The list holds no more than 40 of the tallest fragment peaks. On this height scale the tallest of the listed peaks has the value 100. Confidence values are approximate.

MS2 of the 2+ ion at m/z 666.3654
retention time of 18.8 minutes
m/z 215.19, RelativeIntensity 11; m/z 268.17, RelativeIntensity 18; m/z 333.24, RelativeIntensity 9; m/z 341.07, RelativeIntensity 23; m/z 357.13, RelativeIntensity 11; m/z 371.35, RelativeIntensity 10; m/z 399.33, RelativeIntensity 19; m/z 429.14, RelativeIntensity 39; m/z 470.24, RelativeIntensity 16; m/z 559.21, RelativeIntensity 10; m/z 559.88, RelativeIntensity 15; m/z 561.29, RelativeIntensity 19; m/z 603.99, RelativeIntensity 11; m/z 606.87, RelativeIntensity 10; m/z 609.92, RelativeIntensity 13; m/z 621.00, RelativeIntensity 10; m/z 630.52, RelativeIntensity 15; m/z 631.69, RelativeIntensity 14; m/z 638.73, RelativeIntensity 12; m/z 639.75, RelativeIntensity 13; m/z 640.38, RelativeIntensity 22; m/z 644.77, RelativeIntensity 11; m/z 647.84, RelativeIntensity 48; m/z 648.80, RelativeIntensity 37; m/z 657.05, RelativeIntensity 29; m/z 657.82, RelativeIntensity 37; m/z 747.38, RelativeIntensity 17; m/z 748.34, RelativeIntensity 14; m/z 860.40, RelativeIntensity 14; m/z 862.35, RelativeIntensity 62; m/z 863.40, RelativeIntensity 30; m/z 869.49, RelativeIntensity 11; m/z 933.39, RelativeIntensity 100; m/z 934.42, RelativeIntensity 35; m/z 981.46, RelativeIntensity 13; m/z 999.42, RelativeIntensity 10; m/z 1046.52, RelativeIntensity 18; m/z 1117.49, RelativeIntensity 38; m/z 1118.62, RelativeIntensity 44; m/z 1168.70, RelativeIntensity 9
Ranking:
- ITALADWDLSVK (almost certain)
Mods: none; Formula: C61H98N14O19; Theoretical neutral mass: 1330.7133 Da; Precursor mass error: +2.2 ppm; Bond coverage: 8 of 11; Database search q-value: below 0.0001; Residues whose order the peaks leave open: D8-L9, S10-K12
Peak assignments:
215.19  b2
268.17  b3-H2O
333.24  y3
399.33  b4
470.24  b5
559.21  y10^2
561.29  y5
609.92  y11^2
747.38  y6
862.35  y7
863.40  y7 M+1
933.39  y8
934.42  y8 M+1
981.46  b9-H2O
999.42  b9
1046.52  y9
1117.49  y10

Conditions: Source organism: Eubacterium limosum. Conditions of this sample: strain: ATCC 8486; genome: CP019962.1; material: cells; treatment: gamma-butyrobetaine as growth substrate; dose: 50 mM; medium: defined anaerobic low salt medium. The peptides result from digestion with trypsin. MS/MS acquired on Orbitrap Fusion. Fragment masses are of low resolution, good to about 0.5 m/z.